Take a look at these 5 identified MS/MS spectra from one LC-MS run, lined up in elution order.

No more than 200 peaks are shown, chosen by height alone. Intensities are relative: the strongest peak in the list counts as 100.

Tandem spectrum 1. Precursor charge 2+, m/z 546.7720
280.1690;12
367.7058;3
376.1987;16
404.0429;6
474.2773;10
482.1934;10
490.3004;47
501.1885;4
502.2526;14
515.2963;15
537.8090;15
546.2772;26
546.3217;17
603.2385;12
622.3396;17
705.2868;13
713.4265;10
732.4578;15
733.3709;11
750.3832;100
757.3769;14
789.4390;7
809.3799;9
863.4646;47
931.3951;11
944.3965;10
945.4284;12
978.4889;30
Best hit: NDLEMASGKK (prob. 0.90)
Backbone bonds with an ion: 4 of 9
Stretches of unproven order: E4-M5, A6-K10
Annotated peaks: y7 = 750.38, y8 = 863.46, y5 = 490.30, y9 = 978.49, b5 = 603.24

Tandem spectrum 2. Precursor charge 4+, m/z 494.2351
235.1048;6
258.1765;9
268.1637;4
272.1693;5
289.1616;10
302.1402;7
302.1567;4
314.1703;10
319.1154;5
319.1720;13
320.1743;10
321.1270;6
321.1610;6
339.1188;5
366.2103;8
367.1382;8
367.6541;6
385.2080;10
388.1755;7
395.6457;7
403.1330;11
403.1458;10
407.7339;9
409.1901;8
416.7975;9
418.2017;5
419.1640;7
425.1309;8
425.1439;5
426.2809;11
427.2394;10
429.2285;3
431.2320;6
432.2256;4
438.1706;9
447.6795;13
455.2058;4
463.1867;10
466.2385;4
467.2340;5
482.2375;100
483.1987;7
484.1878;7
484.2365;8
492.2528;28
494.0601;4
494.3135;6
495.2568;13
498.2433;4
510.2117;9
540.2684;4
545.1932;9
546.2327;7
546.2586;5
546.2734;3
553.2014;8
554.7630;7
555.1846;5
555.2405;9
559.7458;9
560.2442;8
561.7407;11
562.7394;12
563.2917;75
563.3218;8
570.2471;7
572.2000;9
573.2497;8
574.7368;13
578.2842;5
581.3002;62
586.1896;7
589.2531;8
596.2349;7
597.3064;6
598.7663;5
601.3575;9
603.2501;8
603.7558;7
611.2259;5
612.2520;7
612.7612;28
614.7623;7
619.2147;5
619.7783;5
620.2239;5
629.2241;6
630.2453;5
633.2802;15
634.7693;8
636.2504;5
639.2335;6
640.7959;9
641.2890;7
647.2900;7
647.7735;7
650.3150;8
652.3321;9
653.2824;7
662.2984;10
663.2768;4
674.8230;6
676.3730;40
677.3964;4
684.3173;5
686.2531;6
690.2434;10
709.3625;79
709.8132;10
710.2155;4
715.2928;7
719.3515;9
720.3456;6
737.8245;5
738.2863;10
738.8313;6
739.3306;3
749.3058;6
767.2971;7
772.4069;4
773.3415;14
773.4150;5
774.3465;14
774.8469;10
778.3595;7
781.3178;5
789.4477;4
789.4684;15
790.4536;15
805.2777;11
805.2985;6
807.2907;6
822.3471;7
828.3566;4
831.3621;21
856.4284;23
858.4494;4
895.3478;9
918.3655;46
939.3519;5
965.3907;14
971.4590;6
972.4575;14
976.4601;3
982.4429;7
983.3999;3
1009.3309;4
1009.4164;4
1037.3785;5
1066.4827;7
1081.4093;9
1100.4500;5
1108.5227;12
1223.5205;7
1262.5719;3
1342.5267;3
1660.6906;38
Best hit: VTLDAGHGDHDFGAVYSGR (prob. 0.99)
Backbone bonds with an ion: 13 of 18
Stretches of unproven order: V1-L3, G6-H7, S17-R19
Annotated peaks: y4 = 482.24, y7 = 709.36, y5-H2O = 563.29, y5 = 581.30, y16 = 1660.69, y8 = 856.43, b12²⁺ = 633.28, y15²⁺ = 773.34, y3 = 319.17, y10 = 1108.52, y12²⁺ = 640.80, b11²⁺ = 559.75, y6 = 652.33, b11²⁺ M+1 = 560.24, int(GHGD) = 367.14, y16-NH3²⁺ = 822.35, y10²⁺ = 554.76, y11 = 1223.52, y3-NH3 = 302.14, y9 = 971.46, y14²⁺ = 737.82, y10-NH3²⁺ = 546.26, int(GDHD) = 425.14, y12-H2O = 1262.57, b4 = 429.23

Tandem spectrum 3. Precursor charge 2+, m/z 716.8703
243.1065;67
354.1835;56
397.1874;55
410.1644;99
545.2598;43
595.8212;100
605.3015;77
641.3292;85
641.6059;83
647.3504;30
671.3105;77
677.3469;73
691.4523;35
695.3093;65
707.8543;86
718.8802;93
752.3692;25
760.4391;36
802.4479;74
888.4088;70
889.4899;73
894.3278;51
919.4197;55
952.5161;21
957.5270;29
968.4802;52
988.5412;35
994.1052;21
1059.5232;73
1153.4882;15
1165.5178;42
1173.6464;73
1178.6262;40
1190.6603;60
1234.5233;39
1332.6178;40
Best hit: NQTTVELNWTVK (prob. 0.90)
Backbone bonds with an ion: 5 of 11
From protein: Fibronectin type III domain-containing protein (SAMN05444388_103164, A0A1M5KPS6)
Stretches of unproven order: N1-Q2, N8-K12
Annotated peaks: y10²⁺ = 595.82, y7 = 889.49, b2 = 243.11, y10 = 1190.66, y6 = 760.44, y8 = 988.54, y5 = 647.35

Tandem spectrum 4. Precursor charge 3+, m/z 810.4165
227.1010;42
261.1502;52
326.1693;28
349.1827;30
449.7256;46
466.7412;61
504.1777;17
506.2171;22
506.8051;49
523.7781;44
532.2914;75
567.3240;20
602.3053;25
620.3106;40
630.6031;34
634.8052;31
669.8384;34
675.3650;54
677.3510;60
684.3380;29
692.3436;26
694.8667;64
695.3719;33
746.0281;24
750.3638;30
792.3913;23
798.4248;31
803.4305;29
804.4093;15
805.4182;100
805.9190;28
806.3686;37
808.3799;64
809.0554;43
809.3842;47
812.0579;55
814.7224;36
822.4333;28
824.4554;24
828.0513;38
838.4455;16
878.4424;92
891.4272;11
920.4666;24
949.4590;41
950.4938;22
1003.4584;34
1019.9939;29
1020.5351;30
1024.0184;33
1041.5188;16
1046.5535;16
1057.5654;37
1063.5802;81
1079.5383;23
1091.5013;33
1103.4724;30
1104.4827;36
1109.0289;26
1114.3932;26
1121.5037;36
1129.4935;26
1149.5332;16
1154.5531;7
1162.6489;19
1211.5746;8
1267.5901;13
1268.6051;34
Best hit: VNYKPFEYPEVLQFTEAINK (prob. 0.90)
Backbone bonds with an ion: 7 of 19
From protein: ribonucleoside-diphosphate reductase (BKM63_19660, A0A1J7BN86)
Stretches of unproven order: V1-E7, P9-E10, T15-K20
Annotated peaks: y7-NH3 = 805.42, b7 = 878.44, y9 = 1063.58, y9²⁺ = 532.29, y12²⁺ = 694.87, y8-H2O²⁺ = 466.74, y6 = 675.37, y9-NH3²⁺ = 523.78, y12²⁺ M+1 = 695.37, a3 = 349.18, b17-NH3²⁺ = 1019.99, int(PEV) = 326.17, y7 = 822.43, y8 = 950.49, y10 = 1162.65, b8 = 1041.52, y9-NH3 = 1046.55, b13²⁺ = 804.41, b10 = 1267.59

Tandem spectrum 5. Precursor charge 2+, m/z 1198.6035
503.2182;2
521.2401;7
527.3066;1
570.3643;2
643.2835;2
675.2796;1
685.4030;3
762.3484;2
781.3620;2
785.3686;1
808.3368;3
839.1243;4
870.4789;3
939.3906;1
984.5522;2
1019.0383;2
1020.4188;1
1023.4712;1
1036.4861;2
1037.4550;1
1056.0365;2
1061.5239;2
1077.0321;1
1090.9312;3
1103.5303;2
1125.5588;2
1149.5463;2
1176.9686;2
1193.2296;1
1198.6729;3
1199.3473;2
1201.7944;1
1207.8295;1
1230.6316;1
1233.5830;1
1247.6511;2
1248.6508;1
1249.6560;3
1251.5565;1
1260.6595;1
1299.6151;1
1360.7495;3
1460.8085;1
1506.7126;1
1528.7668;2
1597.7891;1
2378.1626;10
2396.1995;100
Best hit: TGQYATGEEVLTYLANDNPIVK (prob. 0.90)
Backbone bonds with an ion: 8 of 21
From protein: DNA polymerase I (polA, A0A1J7CBA3)
Stretches of unproven order: T1-A5, T6-E8, E9-V10, T12-L14, N18-K22
Annotated peaks: parent = 2396.20, b5 = 521.24, y6 = 685.40, y8 = 870.48, y12 = 1360.75, b8 = 808.34, y5 = 570.36, y11 = 1247.65, b5-H2O = 503.22, b11 = 1149.55, b12-NH3 = 1233.58, b15 = 1597.79, y11-NH3 = 1230.63, y11 M+1 = 1248.65

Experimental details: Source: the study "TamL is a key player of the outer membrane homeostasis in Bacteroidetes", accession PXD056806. The material is from Flavobacterium johnsoniae. The sample: medium: CYE medium. Cleaved with trypsin. Instrument of acquisition: timsTOF Pro.